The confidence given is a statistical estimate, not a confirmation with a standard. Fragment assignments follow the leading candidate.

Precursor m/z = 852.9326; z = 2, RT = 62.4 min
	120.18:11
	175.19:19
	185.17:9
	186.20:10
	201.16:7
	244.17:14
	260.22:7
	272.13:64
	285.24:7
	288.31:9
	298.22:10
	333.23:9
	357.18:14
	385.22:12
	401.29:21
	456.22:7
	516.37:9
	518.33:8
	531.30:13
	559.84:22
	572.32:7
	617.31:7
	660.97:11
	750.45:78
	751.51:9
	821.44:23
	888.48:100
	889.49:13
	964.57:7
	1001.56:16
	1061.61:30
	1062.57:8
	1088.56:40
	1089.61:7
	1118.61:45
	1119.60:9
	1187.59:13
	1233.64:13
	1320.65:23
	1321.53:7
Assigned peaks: 175.19 (y_1 +R) | 288.31 (y_2 +L) | 401.29 (y_3 +I) | 516.37 (y_4 +D) | 750.45 (y_6 +PH) | 821.44 (y_7 +A) | 964.57 (y_8 +E(me)) | 1061.61 (y_9 +P) | 531.30 (y_9++) | 1118.61 (y_10 +G) | 559.84 (y_10++) | 1233.64 (y_11 +D) | 617.31 (y_11++) | 1320.65 (y_12 +S) | 660.97 (y_12++) | 272.13 (b_3 +GDV) | 385.22 (b_4 +I) | 244.17 (a_3) | 357.18 (a_4) | 751.51 (y_6 13C) | 1062.57 (y_9 13C) | 1119.60 (y_10 13C) | 1321.53 (y_12 13C)
Suggested sequence: GDVISDGPE(me)APHDILR
ID confidence: fairly high
Modifications: methylation on E9
Theoretical neutral mass: 1703.8479 Da
Precursor mass error: +1.6 ppm
Share of listed intensity explained: 62%
Bonds covered: 12 of 15
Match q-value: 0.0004
Order taken from the database: G1-V3, P11-H12

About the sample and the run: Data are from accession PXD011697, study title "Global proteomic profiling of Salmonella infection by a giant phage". The sample derives from Salmonella phage SPN3US. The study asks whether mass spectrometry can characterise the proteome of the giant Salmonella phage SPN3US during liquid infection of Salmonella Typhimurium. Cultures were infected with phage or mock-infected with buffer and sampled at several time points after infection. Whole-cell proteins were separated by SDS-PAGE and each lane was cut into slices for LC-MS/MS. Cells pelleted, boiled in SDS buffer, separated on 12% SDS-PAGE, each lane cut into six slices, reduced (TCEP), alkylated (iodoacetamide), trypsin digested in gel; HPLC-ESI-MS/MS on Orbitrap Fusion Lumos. Conditions of this sample: material: cells; medium: M9CA medium with glucose. Proteins were proteolysed with trypsin. Spectrometer: Orbitrap Fusion Lumos. MS2 resolution: low (0.5 m/z tolerance).